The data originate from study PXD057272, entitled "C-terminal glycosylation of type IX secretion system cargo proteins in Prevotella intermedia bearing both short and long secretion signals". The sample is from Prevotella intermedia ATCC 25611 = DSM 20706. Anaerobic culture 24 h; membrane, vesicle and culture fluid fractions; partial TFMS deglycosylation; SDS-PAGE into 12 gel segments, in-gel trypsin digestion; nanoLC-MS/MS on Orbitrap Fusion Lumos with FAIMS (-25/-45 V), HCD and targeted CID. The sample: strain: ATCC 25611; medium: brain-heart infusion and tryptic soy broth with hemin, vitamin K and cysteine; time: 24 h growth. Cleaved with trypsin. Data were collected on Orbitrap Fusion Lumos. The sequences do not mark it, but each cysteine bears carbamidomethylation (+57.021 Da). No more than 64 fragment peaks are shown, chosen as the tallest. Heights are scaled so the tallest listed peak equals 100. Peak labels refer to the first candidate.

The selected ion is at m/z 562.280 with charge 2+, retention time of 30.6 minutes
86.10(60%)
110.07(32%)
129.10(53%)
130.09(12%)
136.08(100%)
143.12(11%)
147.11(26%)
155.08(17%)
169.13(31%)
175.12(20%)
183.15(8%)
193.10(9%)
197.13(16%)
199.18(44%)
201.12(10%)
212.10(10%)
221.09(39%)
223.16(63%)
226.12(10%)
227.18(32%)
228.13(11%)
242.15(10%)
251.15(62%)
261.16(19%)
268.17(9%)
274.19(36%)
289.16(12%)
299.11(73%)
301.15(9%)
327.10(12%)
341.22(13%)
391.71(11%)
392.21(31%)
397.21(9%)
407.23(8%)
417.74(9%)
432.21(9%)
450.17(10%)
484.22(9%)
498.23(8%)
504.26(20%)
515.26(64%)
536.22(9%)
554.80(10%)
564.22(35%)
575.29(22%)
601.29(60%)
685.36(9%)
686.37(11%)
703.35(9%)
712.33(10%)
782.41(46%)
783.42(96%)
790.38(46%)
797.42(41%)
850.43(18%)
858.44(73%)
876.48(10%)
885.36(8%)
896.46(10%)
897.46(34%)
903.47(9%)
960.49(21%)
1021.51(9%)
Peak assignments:
y1+ +K	147.11
y2+ +N	261.16
y4+ +GW	504.26
y5+ +A	575.29
y6+ +Q	703.35
y7+ +S	790.38
y8+ +L	903.47
y9+ +G	960.49
b2+ +YG	221.09
y1-H2O+	129.10
y1-NH3+	130.09
a2+	193.10
immonium L/I	86.10
immonium Y	136.08
Matches:
1. YGLSQAGWNK (confidence 0.99)
Calculated mass: 1122.5458 Da | Share of listed intensity explained: 27% | Bonds covered: 8 of 9 | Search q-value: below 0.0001
Probable co-eluting peptide: ILNPGIPENR (2+), giving y1+ 175.12, b2+ 227.18, y2+ 289.16, b3+ 341.22, y4+ 515.26, y7+ 782.41, y8+ 896.46